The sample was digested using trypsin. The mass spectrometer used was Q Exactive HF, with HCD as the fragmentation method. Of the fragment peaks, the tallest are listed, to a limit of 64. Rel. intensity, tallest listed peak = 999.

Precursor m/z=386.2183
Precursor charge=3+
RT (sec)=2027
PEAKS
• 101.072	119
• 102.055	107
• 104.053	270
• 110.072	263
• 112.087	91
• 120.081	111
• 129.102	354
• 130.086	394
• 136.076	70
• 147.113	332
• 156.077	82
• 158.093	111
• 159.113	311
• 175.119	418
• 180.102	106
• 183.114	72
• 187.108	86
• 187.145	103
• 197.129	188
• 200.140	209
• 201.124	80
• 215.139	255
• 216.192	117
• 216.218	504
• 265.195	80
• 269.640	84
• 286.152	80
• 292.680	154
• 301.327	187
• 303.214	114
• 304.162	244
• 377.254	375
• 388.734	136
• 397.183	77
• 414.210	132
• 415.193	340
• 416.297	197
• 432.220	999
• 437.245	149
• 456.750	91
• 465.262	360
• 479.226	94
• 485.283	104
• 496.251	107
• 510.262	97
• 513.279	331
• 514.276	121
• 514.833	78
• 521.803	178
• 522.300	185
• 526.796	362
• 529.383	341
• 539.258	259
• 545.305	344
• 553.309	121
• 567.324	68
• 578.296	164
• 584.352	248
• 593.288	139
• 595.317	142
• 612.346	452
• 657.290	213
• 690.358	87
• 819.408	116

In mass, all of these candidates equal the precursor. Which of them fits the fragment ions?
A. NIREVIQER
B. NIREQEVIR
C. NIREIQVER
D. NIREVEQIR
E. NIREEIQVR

A, NIREVIQER. How many b and y ions does each candidate match? 8 for A, 4 for B, 5 for C, 6 for D and 4 for E.

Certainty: near certain
Peak labels: y3 = 432.220, b5 = 612.346, y1 = 175.119, y7 2+ = 465.262, y4 = 545.305, y3-NH3 = 415.193, b4 = 513.279, a5 = 584.352, y2 = 304.162, a2 = 200.140, y8 2+ iso1 = 522.300, y8 2+ = 521.803, b5-NH3 = 595.317, y3-H2O = 414.210, imm Q = 101.072, y1-NH3 = 158.093, imm E = 102.055, b4-NH3 = 496.251, a4 = 485.283, imm R-NH3 = 112.087, y7-NH3 2+ = 456.750, y2-H2O = 286.152